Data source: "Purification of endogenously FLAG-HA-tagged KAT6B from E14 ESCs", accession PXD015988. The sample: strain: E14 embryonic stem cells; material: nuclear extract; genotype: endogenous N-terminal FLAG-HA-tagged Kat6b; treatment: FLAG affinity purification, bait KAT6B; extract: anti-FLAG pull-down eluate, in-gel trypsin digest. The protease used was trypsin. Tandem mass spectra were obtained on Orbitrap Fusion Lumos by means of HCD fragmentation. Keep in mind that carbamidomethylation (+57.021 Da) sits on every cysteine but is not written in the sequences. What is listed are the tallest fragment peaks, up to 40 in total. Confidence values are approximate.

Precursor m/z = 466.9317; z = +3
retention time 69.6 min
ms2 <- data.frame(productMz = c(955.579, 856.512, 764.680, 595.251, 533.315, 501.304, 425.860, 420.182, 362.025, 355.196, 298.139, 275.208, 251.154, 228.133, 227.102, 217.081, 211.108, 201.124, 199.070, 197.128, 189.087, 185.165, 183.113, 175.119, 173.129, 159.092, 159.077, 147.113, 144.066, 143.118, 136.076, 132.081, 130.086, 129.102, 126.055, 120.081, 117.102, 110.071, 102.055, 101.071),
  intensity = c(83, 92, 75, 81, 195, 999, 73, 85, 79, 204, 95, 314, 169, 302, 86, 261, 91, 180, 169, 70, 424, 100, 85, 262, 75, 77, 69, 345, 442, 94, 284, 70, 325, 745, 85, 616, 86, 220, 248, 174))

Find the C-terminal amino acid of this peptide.
The residue is lysine (K).

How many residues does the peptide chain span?
It contains 12 residues.

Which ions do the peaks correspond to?
- 147.113: y1 +K
- 275.208: y2 +K
- 501.304: y4 +PE
- 251.154: y4²⁺
- 856.512: y7 +ELI
- 955.579: y8 +V
- 217.081: b2 +DT
- 129.102: y1-H2O
- 130.086: y1-NH3
- 533.315: y9-H2O²⁺
- 199.070: b2-H2O
- 298.139: b3-H2O
- 189.087: a2
- 173.129: int TV-CO
- 183.113: int TV-H2O
- 201.124: int TV
- 227.102: int PE
- 228.133: int VQ
- 355.196: int PEK
- 101.071: imm Q
- 102.055: imm E

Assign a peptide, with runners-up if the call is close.
DTVQVELIPEKK
How sure: confident
Alternatives: -

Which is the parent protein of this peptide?
Sorting nexin-8 (Snx8, Q8CFD4), residues 70 to 81.

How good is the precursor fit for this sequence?
Calculation gives m/z 466.9328, hence an error of -2.4 ppm.

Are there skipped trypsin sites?
Missed sites: 1, after K11.